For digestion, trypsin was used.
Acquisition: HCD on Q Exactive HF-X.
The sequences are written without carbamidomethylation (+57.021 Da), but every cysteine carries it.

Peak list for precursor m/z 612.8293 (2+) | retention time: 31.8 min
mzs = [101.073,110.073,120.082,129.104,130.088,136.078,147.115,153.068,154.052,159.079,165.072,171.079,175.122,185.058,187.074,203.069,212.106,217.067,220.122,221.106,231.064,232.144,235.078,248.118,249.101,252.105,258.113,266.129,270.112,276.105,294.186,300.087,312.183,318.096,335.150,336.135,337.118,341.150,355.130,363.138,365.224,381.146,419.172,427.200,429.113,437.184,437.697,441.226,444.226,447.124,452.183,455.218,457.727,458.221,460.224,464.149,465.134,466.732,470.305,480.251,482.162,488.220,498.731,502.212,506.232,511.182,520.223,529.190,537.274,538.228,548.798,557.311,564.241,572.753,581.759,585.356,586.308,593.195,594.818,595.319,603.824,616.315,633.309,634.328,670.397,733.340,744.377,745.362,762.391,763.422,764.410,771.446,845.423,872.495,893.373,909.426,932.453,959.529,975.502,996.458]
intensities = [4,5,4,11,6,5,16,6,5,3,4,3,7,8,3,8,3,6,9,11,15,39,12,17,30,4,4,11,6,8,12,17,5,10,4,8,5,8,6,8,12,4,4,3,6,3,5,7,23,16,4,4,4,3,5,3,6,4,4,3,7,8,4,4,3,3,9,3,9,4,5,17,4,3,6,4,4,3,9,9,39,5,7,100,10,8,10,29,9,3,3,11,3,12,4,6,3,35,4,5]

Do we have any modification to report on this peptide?
None to report.

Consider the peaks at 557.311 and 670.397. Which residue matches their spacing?
Here the gap is 113.086, a match for leucine or isoleucine (L/I) with its residue mass of 113.084.

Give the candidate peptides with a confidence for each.
QHSTTILPDGR, 99%

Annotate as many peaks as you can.
mz,ion
101.073,a1
110.073,Imm-H
175.122,y1
232.144,y2
248.118,b2-H2O
249.101,b2-NH3
266.129,b2
270.112,int. PDG
335.150,b3-H2O
336.135,b3-NH3
427.200,y4-NH3
437.184,b4-NH3
444.226,y4
538.228,b5-NH3
548.798,y10++
557.311,y5
603.824,precursor-H2O++
670.397,y6
763.422,b7-H2O
764.410,b7-NH3
771.446,y7
872.495,y8
959.529,y9
975.502,b9-H2O
Probable second peptide in the scan: DDSM(+15.99)QPGDAFK/2 at m/z 613.76, with y1 147.115, b2 231.064, y2 294.186, b3 318.096, y3 365.224, b4 465.134, y4 480.251, y5 537.274, b5 593.195, y6 634.328, y7 762.391, y8 909.426, y9 996.458